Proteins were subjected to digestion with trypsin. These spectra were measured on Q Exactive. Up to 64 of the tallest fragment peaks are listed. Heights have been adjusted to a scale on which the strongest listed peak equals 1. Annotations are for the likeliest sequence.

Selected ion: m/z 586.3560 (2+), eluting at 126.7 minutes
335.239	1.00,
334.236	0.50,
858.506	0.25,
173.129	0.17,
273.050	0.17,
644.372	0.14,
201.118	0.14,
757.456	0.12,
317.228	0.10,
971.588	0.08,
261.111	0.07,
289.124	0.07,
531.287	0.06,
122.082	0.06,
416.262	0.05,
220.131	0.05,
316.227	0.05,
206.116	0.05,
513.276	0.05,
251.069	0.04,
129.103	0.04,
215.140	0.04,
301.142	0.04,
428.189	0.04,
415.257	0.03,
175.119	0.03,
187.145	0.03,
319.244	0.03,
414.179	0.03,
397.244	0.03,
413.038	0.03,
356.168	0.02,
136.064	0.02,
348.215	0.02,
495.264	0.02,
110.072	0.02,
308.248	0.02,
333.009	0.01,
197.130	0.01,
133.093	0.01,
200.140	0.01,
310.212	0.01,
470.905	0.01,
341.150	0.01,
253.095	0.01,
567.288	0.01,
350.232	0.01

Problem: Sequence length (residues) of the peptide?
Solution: Number of residues: 10.

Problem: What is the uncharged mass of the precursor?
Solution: (m/z − 1.00728) × 2 = 1170.697 Da.

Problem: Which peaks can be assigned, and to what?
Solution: {"a2": 173.129, "y1": 175.119, "b4-H2O": 397.244, "b4": 415.257, "y3": 416.262, "y4-H2O": 513.276, "y4": 531.287, "y5": 644.372, "y6": 757.456, "y7": 858.506, "y8": 971.588}

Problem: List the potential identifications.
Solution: {"SLITLIDQLR": "99%"}

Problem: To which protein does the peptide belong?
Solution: Dynamin-related protein, putative (DRPA1, Q3SEK6), residues 19 to 28 (not unique: other genes encoding it, 2).

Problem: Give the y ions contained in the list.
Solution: y1, y3, y4, y5, y6, y7 and y8.